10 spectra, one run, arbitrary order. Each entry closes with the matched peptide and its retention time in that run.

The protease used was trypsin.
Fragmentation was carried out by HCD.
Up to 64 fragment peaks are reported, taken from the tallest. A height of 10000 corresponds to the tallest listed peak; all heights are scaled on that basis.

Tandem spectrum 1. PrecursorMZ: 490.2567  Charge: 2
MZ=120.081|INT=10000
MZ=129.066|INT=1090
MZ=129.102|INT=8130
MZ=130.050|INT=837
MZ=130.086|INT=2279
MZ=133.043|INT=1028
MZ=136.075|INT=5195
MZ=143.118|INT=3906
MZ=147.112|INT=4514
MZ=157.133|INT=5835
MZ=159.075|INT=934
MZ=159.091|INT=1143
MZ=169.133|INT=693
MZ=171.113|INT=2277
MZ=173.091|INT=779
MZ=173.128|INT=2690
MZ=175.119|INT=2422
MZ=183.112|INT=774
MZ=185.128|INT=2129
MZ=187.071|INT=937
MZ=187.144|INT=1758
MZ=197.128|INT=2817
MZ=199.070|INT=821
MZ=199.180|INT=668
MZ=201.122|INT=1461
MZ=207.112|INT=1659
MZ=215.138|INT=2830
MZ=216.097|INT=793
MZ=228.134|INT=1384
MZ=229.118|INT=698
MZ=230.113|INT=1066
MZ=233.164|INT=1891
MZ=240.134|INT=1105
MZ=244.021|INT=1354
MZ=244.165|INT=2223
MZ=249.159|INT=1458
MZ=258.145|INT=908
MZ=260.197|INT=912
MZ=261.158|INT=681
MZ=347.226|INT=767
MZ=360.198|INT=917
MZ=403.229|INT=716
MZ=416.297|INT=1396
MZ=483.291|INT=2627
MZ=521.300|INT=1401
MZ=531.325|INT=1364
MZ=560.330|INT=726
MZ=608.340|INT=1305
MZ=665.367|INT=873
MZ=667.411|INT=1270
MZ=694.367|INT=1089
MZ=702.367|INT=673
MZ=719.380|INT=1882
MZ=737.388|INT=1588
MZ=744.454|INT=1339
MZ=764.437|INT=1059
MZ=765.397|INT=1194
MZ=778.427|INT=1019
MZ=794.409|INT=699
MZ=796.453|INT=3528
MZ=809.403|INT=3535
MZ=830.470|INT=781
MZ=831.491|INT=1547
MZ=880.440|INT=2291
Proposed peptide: VADAFESIK
Confidence: secure, 99%
Labelled peaks: [(147.112, "y1"), (260.197, "y2"), (347.226, "y3"), (809.403, "y7"), (880.440, "y8"), (171.113, "b2"), (129.102, "y1-18"), (130.086, "y1-17"), (143.118, "a2"), (258.145, "a3"), (120.081, "F immonium")]
Elution time: 46.9 minutes

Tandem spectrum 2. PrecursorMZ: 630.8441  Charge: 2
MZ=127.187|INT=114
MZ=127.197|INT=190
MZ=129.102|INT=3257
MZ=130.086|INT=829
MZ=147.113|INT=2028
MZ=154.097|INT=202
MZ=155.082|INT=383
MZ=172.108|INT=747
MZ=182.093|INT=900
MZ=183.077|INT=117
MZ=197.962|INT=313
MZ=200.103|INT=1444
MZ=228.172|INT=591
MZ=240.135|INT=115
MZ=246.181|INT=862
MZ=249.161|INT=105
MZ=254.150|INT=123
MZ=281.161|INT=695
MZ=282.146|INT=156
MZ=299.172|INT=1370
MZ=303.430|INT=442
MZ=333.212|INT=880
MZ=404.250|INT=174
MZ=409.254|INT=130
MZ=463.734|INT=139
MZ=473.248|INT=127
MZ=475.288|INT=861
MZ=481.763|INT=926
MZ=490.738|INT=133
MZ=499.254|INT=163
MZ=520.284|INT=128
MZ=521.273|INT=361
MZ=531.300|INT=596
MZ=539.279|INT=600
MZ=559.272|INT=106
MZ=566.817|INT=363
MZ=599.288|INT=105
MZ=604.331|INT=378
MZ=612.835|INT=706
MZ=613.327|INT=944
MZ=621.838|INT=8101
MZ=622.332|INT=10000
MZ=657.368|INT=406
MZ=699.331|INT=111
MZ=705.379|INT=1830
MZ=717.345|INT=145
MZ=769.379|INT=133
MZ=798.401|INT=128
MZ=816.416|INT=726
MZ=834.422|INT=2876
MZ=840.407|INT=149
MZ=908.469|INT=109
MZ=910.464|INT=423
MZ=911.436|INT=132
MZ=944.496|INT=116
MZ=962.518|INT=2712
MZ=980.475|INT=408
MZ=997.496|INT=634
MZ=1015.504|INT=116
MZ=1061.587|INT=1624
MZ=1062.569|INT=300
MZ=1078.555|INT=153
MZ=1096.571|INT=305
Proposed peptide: QAVKETEAASVK
Confidence: secure, 99%
Labelled peaks: [(147.113, "y1"), (246.181, "y2"), (333.212, "y3"), (404.250, "y4"), (475.288, "y5"), (604.331, "y6"), (705.379, "y7"), (834.422, "y8"), (962.518, "y9"), (481.763, "y9^2"), (1061.587, "y10"), (531.300, "y10^2"), (566.817, "y11^2"), (200.103, "b2"), (299.172, "b3"), (1015.504, "b10"), (129.102, "y1-18"), (130.086, "y1-17"), (228.172, "y2-18"), (816.416, "y8-18"), (473.248, "y9-17^2"), (182.093, "b2-18"), (183.077, "b2-17"), (281.161, "b3-18"), (282.146, "b3-17"), (409.254, "b4-18"), (539.279, "b5-17"), (769.379, "b7-17"), (840.407, "b8-17"), (910.464, "b9-18"), (997.496, "b10-18"), (499.254, "b10-18^2"), (1096.571, "b11-18"), (172.108, "a2"), (621.838, "parent-18^2"), (622.332, "parent-17^2")]
Elution time: 3.6 minutes

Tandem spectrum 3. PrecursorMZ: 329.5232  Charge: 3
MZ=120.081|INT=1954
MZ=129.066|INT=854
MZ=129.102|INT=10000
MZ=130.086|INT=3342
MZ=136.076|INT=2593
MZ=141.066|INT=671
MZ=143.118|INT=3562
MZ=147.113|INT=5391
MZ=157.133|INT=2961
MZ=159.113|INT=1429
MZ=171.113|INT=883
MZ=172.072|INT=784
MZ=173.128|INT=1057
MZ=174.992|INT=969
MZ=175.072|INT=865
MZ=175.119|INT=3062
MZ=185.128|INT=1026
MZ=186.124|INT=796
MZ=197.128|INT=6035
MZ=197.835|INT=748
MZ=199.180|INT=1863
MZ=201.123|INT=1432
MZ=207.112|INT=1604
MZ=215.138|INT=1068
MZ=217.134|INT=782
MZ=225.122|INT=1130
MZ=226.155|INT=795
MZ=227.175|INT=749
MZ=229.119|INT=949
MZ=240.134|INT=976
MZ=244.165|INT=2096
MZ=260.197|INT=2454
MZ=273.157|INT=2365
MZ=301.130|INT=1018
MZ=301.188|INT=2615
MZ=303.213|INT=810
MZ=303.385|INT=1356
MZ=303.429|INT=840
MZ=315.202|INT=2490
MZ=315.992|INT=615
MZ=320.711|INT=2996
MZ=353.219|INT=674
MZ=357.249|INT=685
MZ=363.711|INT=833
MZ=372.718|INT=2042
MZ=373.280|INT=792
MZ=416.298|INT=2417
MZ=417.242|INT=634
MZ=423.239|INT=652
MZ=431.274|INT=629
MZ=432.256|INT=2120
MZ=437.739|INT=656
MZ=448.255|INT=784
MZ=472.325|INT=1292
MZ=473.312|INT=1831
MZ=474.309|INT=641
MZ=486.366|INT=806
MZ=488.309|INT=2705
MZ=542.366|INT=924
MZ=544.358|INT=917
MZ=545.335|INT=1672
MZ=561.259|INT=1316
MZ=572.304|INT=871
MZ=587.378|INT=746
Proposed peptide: ELDSGKLPK
Confidence: secure, 99%
Labelled peaks: [(147.113, "y1"), (244.165, "y2"), (357.249, "y3"), (542.366, "y5"), (315.202, "y6^2"), (372.718, "y7^2"), (129.102, "y1-18"), (130.086, "y1-17"), (226.155, "y2-18"), (363.711, "y7-18^2"), (225.122, "b2-18"), (215.138, "a2")]
Elution time: 49.6 minutes

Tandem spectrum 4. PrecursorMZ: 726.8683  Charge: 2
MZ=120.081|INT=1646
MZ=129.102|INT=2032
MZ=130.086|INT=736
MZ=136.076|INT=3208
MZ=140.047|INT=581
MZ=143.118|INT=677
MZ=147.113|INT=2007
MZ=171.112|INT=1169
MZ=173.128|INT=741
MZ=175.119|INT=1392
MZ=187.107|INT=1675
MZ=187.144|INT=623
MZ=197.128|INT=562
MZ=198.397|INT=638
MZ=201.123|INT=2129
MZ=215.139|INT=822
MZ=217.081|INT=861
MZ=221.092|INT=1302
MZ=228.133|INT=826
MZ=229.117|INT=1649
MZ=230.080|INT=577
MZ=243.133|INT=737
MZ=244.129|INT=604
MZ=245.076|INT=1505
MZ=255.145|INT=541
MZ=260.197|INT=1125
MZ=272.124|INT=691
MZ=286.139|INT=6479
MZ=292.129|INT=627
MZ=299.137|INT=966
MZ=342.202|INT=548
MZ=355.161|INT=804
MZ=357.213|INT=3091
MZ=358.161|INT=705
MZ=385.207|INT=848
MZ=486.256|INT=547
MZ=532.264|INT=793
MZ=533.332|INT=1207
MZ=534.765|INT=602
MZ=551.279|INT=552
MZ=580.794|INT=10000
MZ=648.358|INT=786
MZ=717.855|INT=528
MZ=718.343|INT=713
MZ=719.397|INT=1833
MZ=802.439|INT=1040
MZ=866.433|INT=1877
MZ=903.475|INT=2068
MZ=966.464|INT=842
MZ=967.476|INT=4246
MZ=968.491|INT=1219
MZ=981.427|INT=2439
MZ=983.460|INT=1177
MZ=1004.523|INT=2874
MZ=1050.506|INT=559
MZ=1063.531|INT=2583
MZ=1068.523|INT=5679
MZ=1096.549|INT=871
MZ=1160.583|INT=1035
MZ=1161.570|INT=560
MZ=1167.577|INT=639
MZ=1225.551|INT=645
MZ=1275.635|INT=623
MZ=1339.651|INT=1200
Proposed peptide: IGDVTTM(ox)ADSSVLK
Confidence: secure, 99%
Labelled peaks: [(147.113, "y1"), (260.197, "y2"), (533.332, "y5"), (648.358, "y6"), (719.397, "y7"), (866.433, "y8"), (967.476, "y9"), (1068.523, "y10"), (534.765, "y10^2"), (1167.577, "y11"), (1339.651, "y13"), (171.112, "b2"), (286.139, "b3"), (385.207, "b4"), (486.256, "b5"), (129.102, "y1-18"), (130.086, "y1-17"), (903.475, "y9-64"), (1004.523, "y10-64"), (1050.506, "y10-18"), (1275.635, "y13-64"), (143.118, "a2"), (357.213, "a4"), (717.855, "parent-18^2"), (718.343, "parent-17^2"), (272.124, "int(GDV)")]
Elution time: 44.8 minutes

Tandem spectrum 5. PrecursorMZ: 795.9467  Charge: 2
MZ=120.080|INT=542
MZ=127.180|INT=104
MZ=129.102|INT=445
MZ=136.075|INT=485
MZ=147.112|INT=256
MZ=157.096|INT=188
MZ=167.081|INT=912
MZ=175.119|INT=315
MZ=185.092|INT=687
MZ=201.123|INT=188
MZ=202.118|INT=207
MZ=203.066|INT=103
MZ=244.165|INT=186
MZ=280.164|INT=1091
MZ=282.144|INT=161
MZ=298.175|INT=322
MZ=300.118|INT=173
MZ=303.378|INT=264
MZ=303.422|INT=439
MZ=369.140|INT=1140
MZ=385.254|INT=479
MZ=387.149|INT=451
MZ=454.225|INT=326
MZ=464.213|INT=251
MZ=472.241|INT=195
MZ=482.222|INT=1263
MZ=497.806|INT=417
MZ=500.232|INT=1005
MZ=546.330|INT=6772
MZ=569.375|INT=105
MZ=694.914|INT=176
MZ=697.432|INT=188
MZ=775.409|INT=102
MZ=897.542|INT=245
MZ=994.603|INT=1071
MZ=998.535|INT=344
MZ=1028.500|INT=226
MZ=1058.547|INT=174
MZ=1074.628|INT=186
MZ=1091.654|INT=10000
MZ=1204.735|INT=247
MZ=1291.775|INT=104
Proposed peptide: SDPSLPPSLQALPIR
Confidence: secure, 99%
Labelled peaks: [(175.119, "y1"), (385.254, "y3"), (569.375, "y5"), (697.432, "y6"), (897.542, "y8"), (994.603, "y9"), (497.806, "y9^2"), (1091.654, "y10"), (546.330, "y10^2"), (1204.735, "y11"), (1291.775, "y12"), (694.914, "y13^2"), (203.066, "b2"), (300.118, "b3"), (387.149, "b4"), (500.232, "b5"), (1074.628, "y10-17"), (369.140, "b4-18"), (482.222, "b5-18"), (472.241, "a5"), (157.096, "int(PS-28)"), (167.081, "int(PS-18)"), (185.092, "int(PS)"), (201.123, "int(SL)"), (280.164, "int(PSL-18)"), (282.144, "int(PPS)"), (298.175, "int(PSL)")]
Elution time: 68.6 minutes

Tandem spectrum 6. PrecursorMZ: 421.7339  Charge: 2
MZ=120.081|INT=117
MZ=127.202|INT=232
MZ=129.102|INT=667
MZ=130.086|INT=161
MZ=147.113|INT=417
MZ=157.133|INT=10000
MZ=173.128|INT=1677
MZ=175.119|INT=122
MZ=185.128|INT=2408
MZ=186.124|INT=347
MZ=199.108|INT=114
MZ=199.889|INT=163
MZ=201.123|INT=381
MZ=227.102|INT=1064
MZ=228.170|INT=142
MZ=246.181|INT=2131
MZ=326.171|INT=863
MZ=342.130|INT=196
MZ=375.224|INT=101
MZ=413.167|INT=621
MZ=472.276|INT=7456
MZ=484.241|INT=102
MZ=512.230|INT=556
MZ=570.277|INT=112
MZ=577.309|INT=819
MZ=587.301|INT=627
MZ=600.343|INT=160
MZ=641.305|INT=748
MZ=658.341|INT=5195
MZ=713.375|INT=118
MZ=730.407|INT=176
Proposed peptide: AIADPEVK
Confidence: secure, 99%
Labelled peaks: [(147.113, "y1"), (246.181, "y2"), (375.224, "y3"), (472.276, "y4"), (587.301, "y5"), (658.341, "y6"), (185.128, "b2"), (129.102, "y1-18"), (130.086, "y1-17"), (570.277, "y5-17"), (157.133, "a2"), (228.170, "a3"), (199.108, "int(PE-28)"), (227.102, "int(PE)"), (326.171, "int(PEV)"), (342.130, "int(DPE)"), (413.167, "int(ADPE)")]
Elution time: 11.5 minutes

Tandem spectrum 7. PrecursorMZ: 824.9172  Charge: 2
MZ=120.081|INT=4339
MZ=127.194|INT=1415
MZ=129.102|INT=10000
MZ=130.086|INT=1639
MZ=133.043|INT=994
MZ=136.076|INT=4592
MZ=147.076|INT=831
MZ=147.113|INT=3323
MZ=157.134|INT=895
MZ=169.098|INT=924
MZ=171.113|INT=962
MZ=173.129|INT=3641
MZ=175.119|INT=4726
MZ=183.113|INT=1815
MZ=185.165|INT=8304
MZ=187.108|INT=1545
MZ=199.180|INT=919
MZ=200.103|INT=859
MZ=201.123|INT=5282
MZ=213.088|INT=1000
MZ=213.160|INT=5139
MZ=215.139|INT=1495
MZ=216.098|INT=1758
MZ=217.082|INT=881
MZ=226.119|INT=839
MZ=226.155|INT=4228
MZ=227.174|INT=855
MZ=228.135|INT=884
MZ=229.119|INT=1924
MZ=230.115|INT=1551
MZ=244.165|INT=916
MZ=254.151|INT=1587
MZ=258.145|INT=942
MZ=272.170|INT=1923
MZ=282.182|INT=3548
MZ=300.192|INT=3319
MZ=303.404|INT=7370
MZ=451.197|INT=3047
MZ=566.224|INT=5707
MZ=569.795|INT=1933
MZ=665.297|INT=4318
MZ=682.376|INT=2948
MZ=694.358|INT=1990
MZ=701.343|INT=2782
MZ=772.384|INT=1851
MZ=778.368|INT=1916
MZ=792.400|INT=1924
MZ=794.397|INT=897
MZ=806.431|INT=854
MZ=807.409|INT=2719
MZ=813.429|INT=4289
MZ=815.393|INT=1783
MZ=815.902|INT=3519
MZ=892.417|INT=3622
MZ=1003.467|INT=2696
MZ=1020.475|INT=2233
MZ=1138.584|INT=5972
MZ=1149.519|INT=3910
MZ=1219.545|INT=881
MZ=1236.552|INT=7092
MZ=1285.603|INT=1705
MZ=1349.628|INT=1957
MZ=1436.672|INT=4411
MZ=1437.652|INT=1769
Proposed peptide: LVSLSEQNLVDC(cam)SGK
Confidence: secure, 99%
Labelled peaks: [(147.113, "y1"), (451.197, "y4"), (566.224, "y5"), (665.297, "y6"), (778.368, "y7"), (892.417, "y8"), (1020.475, "y9"), (1149.519, "y10"), (1236.552, "y11"), (1349.628, "y12"), (1436.672, "y13"), (213.160, "b2"), (300.192, "b3"), (129.102, "y1-18"), (130.086, "y1-17"), (187.108, "y2-17"), (282.182, "b3-18"), (185.165, "a2"), (815.902, "parent-18^2"), (173.129, "int(SL-28)"), (183.113, "int(SL-18)"), (201.123, "int(SL)"), (217.082, "int(SE)"), (228.135, "int(NL)"), (133.043, "C(cam) immonium")]
Elution time: 53.4 minutes

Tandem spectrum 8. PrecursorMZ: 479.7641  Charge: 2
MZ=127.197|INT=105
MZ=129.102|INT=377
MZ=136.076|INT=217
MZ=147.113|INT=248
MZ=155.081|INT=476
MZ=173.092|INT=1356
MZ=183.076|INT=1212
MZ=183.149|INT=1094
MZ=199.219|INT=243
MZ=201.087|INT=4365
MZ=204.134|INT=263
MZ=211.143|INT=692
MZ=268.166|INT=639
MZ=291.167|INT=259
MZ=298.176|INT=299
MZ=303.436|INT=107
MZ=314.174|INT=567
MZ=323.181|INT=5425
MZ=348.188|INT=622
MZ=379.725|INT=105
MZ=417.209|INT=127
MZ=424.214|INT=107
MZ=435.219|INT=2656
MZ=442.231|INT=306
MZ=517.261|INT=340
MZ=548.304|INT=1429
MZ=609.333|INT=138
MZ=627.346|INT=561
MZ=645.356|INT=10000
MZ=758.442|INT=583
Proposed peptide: EAIPLSGSGK
Confidence: secure, 99%
Labelled peaks: [(147.113, "y1"), (204.134, "y2"), (291.167, "y3"), (348.188, "y4"), (435.219, "y5"), (548.304, "y6"), (645.356, "y7"), (323.181, "y7^2"), (758.442, "y8"), (379.725, "y8^2"), (201.087, "b2"), (314.174, "b3"), (129.102, "y1-18"), (417.209, "y5-18"), (627.346, "y7-18"), (183.076, "b2-18"), (173.092, "a2"), (183.149, "int(IP-28)"), (211.143, "int(IP)"), (298.176, "int(PLS)"), (442.231, "int(PLSGS)")]
Elution time: 17.1 minutes

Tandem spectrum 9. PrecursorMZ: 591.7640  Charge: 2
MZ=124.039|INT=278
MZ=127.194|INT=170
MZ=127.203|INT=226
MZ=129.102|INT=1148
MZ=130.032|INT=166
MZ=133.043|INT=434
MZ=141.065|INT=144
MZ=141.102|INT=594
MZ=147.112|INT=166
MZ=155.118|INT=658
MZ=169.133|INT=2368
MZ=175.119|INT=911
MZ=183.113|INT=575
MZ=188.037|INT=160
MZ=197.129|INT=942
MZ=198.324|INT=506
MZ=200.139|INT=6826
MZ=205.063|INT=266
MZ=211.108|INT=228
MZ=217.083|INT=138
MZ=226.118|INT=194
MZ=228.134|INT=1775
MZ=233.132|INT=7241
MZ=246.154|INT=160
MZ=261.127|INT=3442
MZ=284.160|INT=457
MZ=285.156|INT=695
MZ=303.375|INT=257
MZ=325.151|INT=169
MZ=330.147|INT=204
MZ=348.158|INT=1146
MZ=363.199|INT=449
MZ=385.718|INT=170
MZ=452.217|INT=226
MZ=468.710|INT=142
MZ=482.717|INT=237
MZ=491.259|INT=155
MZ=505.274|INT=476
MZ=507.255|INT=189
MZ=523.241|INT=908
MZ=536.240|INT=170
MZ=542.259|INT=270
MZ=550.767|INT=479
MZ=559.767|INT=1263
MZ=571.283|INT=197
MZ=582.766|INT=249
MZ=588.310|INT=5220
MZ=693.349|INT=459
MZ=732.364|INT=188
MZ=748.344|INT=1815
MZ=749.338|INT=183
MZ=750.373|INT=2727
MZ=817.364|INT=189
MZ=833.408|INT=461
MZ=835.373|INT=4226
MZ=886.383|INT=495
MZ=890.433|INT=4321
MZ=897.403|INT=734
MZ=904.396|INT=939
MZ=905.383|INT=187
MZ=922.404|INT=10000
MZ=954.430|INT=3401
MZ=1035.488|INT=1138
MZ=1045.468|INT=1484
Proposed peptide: M(ox)LSSC(cam)PQTSR
Confidence: secure, 99%
Labelled peaks: [(175.119, "y1"), (363.199, "y3"), (491.259, "y4"), (588.310, "y5"), (748.344, "y6"), (835.373, "y7"), (922.404, "y8"), (1035.488, "y9"), (261.127, "b2"), (348.158, "b3"), (571.283, "y5-17"), (817.364, "y7-18"), (904.396, "y8-18"), (905.383, "y8-17"), (197.129, "b2-64"), (284.160, "b3-64"), (330.147, "b3-18"), (233.132, "a2"), (559.767, "parent-64^2"), (582.766, "parent-18^2"), (226.118, "int(PQ)"), (133.043, "C(cam) immonium")]
Elution time: 4.9 minutes

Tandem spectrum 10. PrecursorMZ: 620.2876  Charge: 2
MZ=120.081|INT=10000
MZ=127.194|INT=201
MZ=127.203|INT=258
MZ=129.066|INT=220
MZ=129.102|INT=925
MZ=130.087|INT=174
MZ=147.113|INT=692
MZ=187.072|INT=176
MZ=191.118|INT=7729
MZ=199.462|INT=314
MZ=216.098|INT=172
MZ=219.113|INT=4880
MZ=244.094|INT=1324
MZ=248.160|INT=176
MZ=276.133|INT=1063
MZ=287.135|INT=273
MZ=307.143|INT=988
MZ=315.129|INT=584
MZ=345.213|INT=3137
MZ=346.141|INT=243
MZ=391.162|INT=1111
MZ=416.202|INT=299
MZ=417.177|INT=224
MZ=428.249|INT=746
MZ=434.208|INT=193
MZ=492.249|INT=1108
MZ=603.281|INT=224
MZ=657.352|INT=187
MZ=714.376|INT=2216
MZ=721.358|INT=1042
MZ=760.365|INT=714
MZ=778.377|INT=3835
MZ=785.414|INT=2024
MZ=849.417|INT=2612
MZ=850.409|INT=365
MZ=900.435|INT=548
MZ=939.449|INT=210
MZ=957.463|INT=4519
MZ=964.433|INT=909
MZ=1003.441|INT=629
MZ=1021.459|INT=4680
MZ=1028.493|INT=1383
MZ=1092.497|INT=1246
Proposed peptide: FAGDAGTQM(ox)PTK
Confidence: secure, 99%
Labelled peaks: [(147.113, "y1"), (248.160, "y2"), (345.213, "y3"), (492.249, "y4"), (721.358, "y6"), (778.377, "y7"), (849.417, "y8"), (964.433, "y9"), (1021.459, "y10"), (1092.497, "y11"), (219.113, "b2"), (276.133, "b3"), (391.162, "b4"), (129.102, "y1-18"), (130.087, "y1-17"), (428.249, "y4-64"), (603.281, "y5-17"), (714.376, "y7-64"), (760.365, "y7-18"), (785.414, "y8-64"), (416.202, "y8-18^2"), (957.463, "y10-64"), (1003.441, "y10-18"), (191.118, "a2"), (129.066, "int(AG)"), (187.072, "int(DA)"), (244.094, "int(AGD)"), (287.135, "int(GTQ)"), (315.129, "int(AGDA)"), (346.141, "int(M(ox)PT)"), (120.081, "F immonium")]
Elution time: 7.9 minutes